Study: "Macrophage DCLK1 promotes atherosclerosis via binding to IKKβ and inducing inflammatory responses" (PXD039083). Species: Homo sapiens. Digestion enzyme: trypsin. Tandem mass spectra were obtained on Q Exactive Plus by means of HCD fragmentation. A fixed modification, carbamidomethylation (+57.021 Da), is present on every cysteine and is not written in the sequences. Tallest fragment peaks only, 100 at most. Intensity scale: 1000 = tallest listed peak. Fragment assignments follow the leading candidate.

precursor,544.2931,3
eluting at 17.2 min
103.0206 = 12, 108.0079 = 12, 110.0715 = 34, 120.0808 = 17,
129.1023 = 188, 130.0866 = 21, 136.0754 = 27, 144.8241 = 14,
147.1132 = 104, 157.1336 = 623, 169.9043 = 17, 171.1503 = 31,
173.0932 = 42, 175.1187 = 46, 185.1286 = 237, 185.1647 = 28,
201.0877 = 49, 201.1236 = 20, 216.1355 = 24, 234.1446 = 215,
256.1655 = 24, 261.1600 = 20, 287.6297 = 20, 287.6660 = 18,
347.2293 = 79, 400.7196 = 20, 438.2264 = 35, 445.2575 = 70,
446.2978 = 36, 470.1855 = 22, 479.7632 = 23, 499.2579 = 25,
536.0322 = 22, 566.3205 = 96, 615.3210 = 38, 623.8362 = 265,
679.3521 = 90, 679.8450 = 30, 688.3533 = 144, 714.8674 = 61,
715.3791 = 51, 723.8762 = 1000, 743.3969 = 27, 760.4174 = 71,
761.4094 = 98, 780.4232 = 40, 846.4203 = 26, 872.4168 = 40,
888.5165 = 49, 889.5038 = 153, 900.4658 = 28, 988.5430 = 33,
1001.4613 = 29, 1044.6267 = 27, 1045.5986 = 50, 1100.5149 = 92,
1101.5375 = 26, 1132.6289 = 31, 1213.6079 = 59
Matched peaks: 129.1023 -> y1-H2O+, 130.0866 -> y1-NH3+, 147.1132 -> y1+, 157.1336 -> a2+, 173.0932 -> int(AE-CO), 185.1286 -> b2+, 201.0877 -> int(AE), 201.1236 -> int(IS), 216.1355 -> y2-H2O+, 234.1446 -> y2+, 256.1655 -> b3+, 347.2293 -> y3+, 445.2575 -> y8++, 446.2978 -> y4+, 499.2579 -> b5+, 615.3210 -> y12-NH3++, 623.8362 -> y12++, 679.3521 -> y13-H2O++, 679.8450 -> y13-NH3++, 688.3533 -> y13++, 714.8674 -> y14-H2O++, 723.8762 -> y14++, 743.3969 -> y7-H2O+, 761.4094 -> y7+, 780.4232 -> y15++, 889.5038 -> y8+, 1045.5986 -> y10+, 1132.6289 -> y11+
Call: ALAENSGVKAN(deam)EVISK, probability 0.90
Modified residues: deamidation on N11; Calculated monoisotopic mass: 1629.8574 Da; Bonds covered: 12 of 15; Protein match: T-complex protein 1 subunit theta (CCT8, P50990); Position in protein: 451-466; Neutral mass: 1629.857 Da; Order not shown by the fragments: G7-V8, A10-E12